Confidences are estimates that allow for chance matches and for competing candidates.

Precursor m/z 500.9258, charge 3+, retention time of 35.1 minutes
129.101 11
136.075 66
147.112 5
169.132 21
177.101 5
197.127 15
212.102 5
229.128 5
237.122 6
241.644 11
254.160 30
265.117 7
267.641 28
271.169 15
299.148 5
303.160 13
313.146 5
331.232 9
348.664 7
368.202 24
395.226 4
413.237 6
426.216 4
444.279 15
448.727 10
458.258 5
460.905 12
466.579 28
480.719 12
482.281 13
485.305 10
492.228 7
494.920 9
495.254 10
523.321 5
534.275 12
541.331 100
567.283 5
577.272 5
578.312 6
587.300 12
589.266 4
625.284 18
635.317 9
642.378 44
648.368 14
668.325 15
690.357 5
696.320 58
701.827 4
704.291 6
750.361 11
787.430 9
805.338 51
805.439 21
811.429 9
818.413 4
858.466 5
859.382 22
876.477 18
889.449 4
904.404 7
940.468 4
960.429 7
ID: RPNPC[Carbamidomethyl]AYTPPSLK (0.99)
Modifications: carbamidomethylation on C5; Theoretical neutral mass: 1499.7555 Da; Matched intensity: 60%; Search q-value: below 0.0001; Species: Homo sapiens; Observed mass: 1499.756 Da; Order not fixed by the main ion series: R1-P2, P4-C5, P10-L12
Fragment matches:
129.101: y1-H2O
136.075: Y immonium
147.112: y1
212.102: int(PN)
237.122: int(YT-CO)
254.160: b2
265.117: int(YT)
271.169: y5 2+
313.146: b5 2+
348.664: b6 2+
368.202: b3
395.226: int(PPSL)
444.279: y4
480.719: b8 2+
494.920: parent-H2O 3+
495.254: parent-H2O 3+ M+1
523.321: y5-H2O
541.331: y5
567.283: y10 2+
625.284: b5
642.378: y6
668.325: a6
696.320: b6
787.430: y7-H2O
805.439: y7
858.466: y8-H2O
859.382: b7
876.477: y8
960.429: b8

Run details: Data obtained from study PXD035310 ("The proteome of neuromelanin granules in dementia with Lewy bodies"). Organism(s): Homo sapiens. Digestion of the proteins employed trypsin. The instrument in this experiment was Orbitrap Fusion Lumos; ions were fragmented by HCD.